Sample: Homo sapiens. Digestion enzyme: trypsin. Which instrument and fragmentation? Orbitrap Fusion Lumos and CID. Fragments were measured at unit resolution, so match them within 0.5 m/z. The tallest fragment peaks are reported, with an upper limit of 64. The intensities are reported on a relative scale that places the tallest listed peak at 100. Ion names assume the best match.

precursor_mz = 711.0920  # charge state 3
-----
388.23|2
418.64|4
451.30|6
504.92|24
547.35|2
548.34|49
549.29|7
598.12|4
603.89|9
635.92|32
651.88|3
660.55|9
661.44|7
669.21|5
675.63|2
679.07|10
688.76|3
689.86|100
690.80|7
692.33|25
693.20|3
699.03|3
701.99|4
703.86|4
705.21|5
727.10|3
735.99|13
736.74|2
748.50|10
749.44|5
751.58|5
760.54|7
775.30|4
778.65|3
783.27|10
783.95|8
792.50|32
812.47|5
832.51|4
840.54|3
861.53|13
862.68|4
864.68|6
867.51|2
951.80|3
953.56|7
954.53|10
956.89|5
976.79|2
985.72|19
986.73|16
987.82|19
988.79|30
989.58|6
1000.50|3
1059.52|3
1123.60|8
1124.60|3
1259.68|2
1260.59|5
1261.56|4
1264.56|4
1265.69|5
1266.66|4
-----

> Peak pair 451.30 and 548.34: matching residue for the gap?
Gap: 97.04 | Match: proline (P) | Residue mass: 97.05

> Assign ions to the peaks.
451.30 is y1, 548.34 is y2, 748.50 is y4, 861.53 is y5, 1123.60 is y7, 864.68 is y10^2, 504.92 is b4^2, 635.92 is b6^2, 692.33 is b7^2, 735.99 is b8^2, 792.50 is b9^2, 549.29 is y2+i, 749.44 is y4+i, 862.68 is y5+i, 1124.60 is y7+i

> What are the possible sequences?
[+304.2071]-VK[+304.2071]GDM[+15.9949]DISLPK[+304.2071] (confident)

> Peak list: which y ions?
y1, y2, y4, y5, y7 and y10.

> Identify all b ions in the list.
b4, b6, b7, b8 and b9.

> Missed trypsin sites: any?
Cleavage was missed after K2, for a total of 1.